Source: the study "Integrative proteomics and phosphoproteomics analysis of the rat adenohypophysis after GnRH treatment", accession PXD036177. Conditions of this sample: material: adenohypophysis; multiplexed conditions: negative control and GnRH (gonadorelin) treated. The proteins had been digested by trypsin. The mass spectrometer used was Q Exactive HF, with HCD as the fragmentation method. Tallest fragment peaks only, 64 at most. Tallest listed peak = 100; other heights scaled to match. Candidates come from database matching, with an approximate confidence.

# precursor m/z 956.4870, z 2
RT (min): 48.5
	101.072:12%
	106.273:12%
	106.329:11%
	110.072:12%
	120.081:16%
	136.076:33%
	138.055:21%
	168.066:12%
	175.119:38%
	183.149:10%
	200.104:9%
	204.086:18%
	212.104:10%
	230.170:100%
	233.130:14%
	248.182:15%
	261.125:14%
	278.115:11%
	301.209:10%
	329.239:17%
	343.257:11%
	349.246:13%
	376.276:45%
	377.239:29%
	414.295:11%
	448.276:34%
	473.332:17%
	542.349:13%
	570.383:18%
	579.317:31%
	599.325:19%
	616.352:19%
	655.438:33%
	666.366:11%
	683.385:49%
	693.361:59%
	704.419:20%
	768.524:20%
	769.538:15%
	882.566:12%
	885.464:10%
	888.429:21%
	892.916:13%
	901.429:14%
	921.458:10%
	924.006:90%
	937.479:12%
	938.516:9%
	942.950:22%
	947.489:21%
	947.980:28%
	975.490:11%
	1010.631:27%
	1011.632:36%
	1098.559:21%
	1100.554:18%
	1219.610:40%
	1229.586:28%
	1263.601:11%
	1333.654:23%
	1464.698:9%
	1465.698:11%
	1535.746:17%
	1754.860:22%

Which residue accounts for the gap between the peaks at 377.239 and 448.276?
A gap of 71.037 fits alanine (A), residue mass 71.037.

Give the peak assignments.
| m/z | ion |
|---|---|
| 230.170 | tag ion |
| 693.361 | b(4) |
| 683.385 | y(6) |
| 1219.610 | y(10) |
| 175.119 | y(1) |
| 448.276 | b(2) |
| 136.076 | imm Y |
| 579.317 | b(3) |
| 377.239 | b(1) |
| 947.980 | precursor-NH3^2+ |
| 1229.586 | b(8) |
| 1333.654 | y(11) |
| 947.489 | precursor-H2O^2+ |
| 1100.554 | b(7) |
| 120.081 | imm F |
| 349.246 | a(1) |
| 937.479 | b(6) |
| 1465.698 | y(12) M+1 |
| 975.490 | y(8) |
| 1464.698 | y(12) |

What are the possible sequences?
(+229.16)-FAMNPFYEPNSPIR, 99%

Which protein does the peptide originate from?
Trafficking protein particle complex subunit 2B (Trappc2b, D3ZVF4), residues 109 to 122; it is shared, with other genes numbering 1.

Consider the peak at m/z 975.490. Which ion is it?
m/z 975.490 is assigned as y(8), that is, the last 8 residues (YEPNSPIR), charge 1+.